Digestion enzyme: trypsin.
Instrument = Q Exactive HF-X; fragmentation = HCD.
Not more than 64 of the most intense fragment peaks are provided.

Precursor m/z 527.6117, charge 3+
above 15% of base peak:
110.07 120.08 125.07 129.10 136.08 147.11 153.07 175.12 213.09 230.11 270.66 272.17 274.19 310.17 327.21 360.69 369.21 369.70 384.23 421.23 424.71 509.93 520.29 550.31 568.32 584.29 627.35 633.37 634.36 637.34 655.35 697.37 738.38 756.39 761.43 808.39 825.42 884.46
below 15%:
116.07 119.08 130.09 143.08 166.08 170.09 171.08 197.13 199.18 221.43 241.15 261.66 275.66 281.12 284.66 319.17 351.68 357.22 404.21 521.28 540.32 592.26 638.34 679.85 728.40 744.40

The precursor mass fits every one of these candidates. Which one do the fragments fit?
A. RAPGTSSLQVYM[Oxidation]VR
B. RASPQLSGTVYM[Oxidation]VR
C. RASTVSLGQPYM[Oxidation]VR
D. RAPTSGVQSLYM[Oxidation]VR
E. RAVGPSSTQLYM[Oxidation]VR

It's E: RAVGPSSTQLYM[Oxidation]VR. The number of matched b and y ions is 4 for A, 4 for B, 4 for C, 6 for D and 14 for E.

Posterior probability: 99%
Peak annotations:
* 584.29 = y4
* 384.23 = b4
* 697.37 = y5
* 568.32 = b6
* 136.08 = imm. Y
* 520.29 = y4-CH4SO
* 633.37 = y5-CH4SO
* 175.12 = y1
* 655.35 = b7
* 637.34 = b7-H2O
* 884.46 = b9
* 230.11 = internal-TQ
* 761.43 = y6-CH4SO
* 825.42 = y6
* 421.23 = y3
* 369.70 = b8-H2O^2
* 274.19 = y2
* 550.31 = b6-H2O
* 327.21 = b3
* 756.39 = b8
* 738.38 = b8-H2O
* 808.39 = y6-NH3
* 284.66 = b6^2
* 275.66 = b6-H2O^2
* 241.15 = b5^2
* 319.17 = b7-H2O^2